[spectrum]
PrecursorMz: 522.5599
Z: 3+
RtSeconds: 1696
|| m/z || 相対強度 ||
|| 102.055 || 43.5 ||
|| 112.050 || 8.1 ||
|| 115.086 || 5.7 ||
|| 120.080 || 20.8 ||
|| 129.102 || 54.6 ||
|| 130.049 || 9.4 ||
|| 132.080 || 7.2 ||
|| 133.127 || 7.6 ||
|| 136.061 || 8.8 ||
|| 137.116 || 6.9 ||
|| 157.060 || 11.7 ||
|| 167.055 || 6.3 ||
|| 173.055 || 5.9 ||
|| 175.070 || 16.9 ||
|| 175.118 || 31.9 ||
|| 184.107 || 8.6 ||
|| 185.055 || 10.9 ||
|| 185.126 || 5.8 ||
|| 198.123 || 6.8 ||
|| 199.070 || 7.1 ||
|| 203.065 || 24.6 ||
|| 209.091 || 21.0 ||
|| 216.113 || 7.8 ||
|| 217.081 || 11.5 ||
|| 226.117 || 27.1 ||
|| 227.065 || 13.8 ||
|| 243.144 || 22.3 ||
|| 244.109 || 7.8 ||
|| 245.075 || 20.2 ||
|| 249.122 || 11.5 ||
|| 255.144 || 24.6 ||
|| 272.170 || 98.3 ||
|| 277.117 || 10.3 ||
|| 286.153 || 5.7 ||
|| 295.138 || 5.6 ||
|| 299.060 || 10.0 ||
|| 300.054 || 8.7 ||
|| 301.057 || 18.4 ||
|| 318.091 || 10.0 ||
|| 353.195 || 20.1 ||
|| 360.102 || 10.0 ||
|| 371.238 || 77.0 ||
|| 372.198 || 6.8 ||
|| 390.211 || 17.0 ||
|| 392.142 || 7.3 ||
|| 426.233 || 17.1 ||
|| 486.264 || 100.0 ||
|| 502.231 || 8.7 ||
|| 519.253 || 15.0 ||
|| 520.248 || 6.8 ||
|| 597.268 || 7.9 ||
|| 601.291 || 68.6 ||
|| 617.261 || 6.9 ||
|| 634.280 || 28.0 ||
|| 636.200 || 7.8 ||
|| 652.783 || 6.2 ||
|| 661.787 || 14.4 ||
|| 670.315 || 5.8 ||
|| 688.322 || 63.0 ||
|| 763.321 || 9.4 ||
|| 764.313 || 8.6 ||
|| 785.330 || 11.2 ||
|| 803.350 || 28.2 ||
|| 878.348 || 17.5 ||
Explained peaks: y1 = 175.12, y2 = 272.17, y3 = 371.24, y4 = 486.26, y5 = 601.29, y6 = 688.32, y7 = 803.35, b2 = 243.14, b3 = 390.21, b4 = 519.25, b5 = 634.28, b6 = 763.32, b7 = 878.35, y2-NH3 = 255.14, y6-H2O = 670.32, b2-NH3 = 226.12, b3-H2O = 372.20, b4-NH3 = 502.23, internal-DS-CO = 175.07, internal-DS-H2O = 185.06, internal-DS = 203.07, internal-ED-CO = 217.08, internal-ED-H2O = 227.07, internal-ED = 245.08, internal-FE-CO = 249.12, internal-FE = 277.12, internal-DSD = 318.09, internal-DED = 360.10, internal-FED = 392.14, imm. E = 102.06, imm. F = 120.08
First choice: NKFEDEDSDDVPR (near certain, 99%)
PTMs: none; Formula: C64H96N18O28; Monoisotopic mass: 1564.6641 Da; Source protein: RNA-binding protein 25 (RBM25, P49756); Residues the ladder does not order: N1-K2

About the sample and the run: Sample origin: Homo sapiens. Recorded for this sample: extract: whole proteome; method: triplex SILAC (light/medium/heavy), basic reversed-phase fractionation, Q Exactive; silac mix: light lenalidomide 1 uM, medium lenalidomide 10 uM, heavy DMSO; fraction: A. Spectra were acquired by HCD fragmentation.